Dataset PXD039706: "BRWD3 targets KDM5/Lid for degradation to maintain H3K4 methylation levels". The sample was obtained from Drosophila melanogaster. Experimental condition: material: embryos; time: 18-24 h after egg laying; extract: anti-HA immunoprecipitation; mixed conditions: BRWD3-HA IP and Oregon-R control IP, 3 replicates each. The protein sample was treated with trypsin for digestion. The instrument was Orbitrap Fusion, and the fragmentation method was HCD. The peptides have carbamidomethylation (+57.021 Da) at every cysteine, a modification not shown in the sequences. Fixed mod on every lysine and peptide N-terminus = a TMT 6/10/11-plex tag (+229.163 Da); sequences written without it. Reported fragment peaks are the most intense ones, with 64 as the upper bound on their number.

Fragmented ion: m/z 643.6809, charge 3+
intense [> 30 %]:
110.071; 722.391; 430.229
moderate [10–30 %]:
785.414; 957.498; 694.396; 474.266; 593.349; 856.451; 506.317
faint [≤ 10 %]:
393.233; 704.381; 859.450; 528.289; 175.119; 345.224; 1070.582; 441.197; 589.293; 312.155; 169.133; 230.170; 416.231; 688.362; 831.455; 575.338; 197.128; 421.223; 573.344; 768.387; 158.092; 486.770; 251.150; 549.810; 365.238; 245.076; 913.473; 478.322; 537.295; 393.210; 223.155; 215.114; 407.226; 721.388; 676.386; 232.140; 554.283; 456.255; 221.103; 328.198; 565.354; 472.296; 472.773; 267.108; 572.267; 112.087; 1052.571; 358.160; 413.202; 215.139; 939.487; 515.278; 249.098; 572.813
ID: YISEHLTAPVDELGR
Posterior probability: 0.99
PTMs: only the fixed ones
Chemical formula: C83[13C]4H138N21[15N]O27
Calculated mass: 1928.0206 Da
Intensity explained: 95%
Bond coverage: 14 of 14
Organism: Drosophila melanogaster
Order not fixed by the main ion series: none
Explained peaks: 110.071 -> imm H; 112.087 -> imm R-NH3; 158.092 -> y(1)-NH3; 169.133 -> internal PV-CO; 175.119 -> y(1); 197.128 -> internal PV; 215.114 -> y(2)-NH3; 215.139 -> internal LT; 223.155 -> internal HL-CO; 230.170 -> cleaved tag; 232.140 -> y(2); 245.076 -> internal DE; 249.098 -> internal EH-H2O; 251.150 -> internal HL; 267.108 -> internal EH; 312.155 -> internal PVD; 328.198 -> y(3)-NH3; 345.224 -> y(3); 358.160 -> internal DEL; 365.238 -> a(1); 393.210 -> y(7)²⁺; 393.233 -> b(1); 421.223 -> b(5)-H2O²⁺; 430.229 -> b(5)²⁺; 441.197 -> internal PVDE; 456.255 -> y(4)-H2O; 474.266 -> y(4); 478.322 -> a(2); 486.770 -> b(6)²⁺; 506.317 -> b(2); 528.289 -> b(7)-H2O²⁺; 537.295 -> b(7)²⁺; 554.283 -> internal PVDEL; 565.354 -> a(3); 572.267 -> y(5)-NH3; 572.813 -> b(8)²⁺; 575.338 -> b(3)-H2O; 589.293 -> y(5); 593.349 -> b(3); 688.362 -> y(6); 694.396 -> a(4); 704.381 -> b(4)-H2O; 722.391 -> b(4); 768.387 -> y(7)-NH3; 785.414 -> y(7); 831.455 -> a(5); 856.451 -> y(8); 859.450 -> b(5); 939.487 -> y(9)-H2O; 957.498 -> y(9); 1052.571 -> y(10)-H2O; 1070.582 -> y(10)